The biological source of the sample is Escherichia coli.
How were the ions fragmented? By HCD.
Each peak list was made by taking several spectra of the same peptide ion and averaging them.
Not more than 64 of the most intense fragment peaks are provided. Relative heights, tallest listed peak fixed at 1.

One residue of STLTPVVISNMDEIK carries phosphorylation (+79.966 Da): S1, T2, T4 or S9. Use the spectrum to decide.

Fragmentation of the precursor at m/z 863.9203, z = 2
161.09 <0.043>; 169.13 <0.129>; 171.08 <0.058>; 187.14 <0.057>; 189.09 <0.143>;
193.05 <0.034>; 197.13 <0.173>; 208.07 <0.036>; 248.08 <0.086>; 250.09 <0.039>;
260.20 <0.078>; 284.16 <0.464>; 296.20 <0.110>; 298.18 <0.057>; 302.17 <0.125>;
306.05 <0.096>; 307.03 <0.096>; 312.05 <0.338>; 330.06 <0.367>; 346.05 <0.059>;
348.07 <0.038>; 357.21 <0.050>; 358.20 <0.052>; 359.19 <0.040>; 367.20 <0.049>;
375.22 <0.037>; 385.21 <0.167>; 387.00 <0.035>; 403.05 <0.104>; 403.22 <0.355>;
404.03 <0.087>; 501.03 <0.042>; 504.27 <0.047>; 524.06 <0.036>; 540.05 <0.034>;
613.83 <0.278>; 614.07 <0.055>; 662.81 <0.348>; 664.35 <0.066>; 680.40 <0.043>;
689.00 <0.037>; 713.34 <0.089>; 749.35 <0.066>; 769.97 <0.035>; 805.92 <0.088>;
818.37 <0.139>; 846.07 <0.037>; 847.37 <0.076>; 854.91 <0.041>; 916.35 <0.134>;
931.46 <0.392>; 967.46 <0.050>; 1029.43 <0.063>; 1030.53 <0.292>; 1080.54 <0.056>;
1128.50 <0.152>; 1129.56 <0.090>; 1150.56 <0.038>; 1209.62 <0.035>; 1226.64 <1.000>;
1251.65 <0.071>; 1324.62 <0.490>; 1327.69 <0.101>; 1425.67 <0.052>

The observation of b4 at 403.22, y11^2 at 662.81 and y11 at 1324.62 is consistent with S9 and inconsistent with T4. A modification at S9 accounts for b4 at 403.22, y11^2 at 662.81 and y11 at 1324.62, whereas one at T2 does not. Judged by b4 at 403.22, y11^2 at 662.81 and y11 at 1324.62, the fit is to S9 and not to S1. The site is S9: STLTPVVIS[Phospho]NMDEIK.

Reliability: 98%
Peaks accounted for:
* 1226.64 = y11-H3PO4
* 1324.62 = y11
* 284.16 = b3-H2O
* 931.46 = y8-H3PO4
* 403.22 = b4
* 662.81 = y11^2
* 1030.53 = y9-H3PO4
* 613.83 = y11-H3PO4^2
* 197.13 = int PV
* 385.21 = b4-H2O
* 1128.50 = y9
* 189.09 = b2
* 818.37 = y7-H3PO4
* 916.35 = y7
* 169.13 = int PV-CO
* 302.17 = b3
* 296.20 = int PVV
* 1327.69 = y12-H3PO4
* 713.34 = y12^2
* 260.20 = y2
* 664.35 = y12-H3PO4^2
* 749.35 = y6
* 1029.43 = y8
* 171.08 = b2-H2O
* 298.18 = int TPV
* 1425.67 = y12
* 504.27 = y4
* 680.40 = b7-H2O
* 161.09 = a2
* 854.91 = precursor-H2O^2
* 375.22 = a4